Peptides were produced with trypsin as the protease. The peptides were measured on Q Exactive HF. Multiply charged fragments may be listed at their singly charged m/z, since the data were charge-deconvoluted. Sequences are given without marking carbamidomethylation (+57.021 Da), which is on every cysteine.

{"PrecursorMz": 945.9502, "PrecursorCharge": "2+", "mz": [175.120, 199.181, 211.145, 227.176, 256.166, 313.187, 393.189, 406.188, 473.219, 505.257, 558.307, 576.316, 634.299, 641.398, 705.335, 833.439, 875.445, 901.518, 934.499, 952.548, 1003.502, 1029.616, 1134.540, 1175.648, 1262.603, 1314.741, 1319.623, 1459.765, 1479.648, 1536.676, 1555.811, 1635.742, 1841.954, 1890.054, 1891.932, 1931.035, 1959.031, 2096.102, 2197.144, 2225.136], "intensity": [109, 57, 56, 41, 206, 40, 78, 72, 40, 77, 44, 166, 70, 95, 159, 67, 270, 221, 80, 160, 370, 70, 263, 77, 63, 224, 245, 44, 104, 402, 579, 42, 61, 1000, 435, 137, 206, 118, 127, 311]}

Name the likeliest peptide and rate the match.
VGVVGCGQMGAGIAEVCAR, 99%

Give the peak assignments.
y1 at 175.12 | b3 at 256.17 | int. GVVG at 313.19 | y3 at 406.19 | y4 at 505.26 | y5 at 634.30 | y6 at 705.34 | y8 at 875.45 | y10 at 1003.50 | y11 at 1134.54 | y12 at 1262.60 | y13 at 1319.62 | y14 at 1479.65 | y15 at 1536.68 | y16 at 1635.74

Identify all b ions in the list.
b3.

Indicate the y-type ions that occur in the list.
y1, y3, y4, y5, y6, y8, y10, y11, y12, y13, y14, y15 and y16.